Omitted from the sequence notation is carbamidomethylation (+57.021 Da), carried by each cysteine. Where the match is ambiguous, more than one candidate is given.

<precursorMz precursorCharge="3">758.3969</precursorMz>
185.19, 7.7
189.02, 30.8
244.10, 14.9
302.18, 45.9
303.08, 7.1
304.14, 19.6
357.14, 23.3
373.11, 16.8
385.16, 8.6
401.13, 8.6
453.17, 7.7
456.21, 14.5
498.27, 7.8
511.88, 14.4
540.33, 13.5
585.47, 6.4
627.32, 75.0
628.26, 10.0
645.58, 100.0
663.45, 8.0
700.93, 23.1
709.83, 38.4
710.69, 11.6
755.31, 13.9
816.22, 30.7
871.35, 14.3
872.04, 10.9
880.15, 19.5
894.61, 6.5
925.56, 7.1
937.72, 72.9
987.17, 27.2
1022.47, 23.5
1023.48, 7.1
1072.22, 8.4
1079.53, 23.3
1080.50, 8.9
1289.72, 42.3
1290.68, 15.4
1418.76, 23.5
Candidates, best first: unknown
Precursor neutral mass: 2272.169 Da

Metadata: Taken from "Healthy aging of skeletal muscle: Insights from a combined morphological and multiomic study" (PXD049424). Taxon: Homo sapiens. Label-free proteomic profiling of healthy human skeletal muscle biopsies from two groups, to describe molecular differences in muscle under physiological conditions. The proteomes of the two groups were compared as part of a combined morphological, transcriptomic and proteomic study. Sample details: material: skeletal muscle biopsy; clinical group: healthy (no neuromuscular disorder); extract: whole tissue protein lysate, tryptic digest. Proteolytic enzyme: trypsin. Fragmentation: HCD; instrument: Orbitrap Fusion Lumos. Fragment tolerance: 0.5 m/z.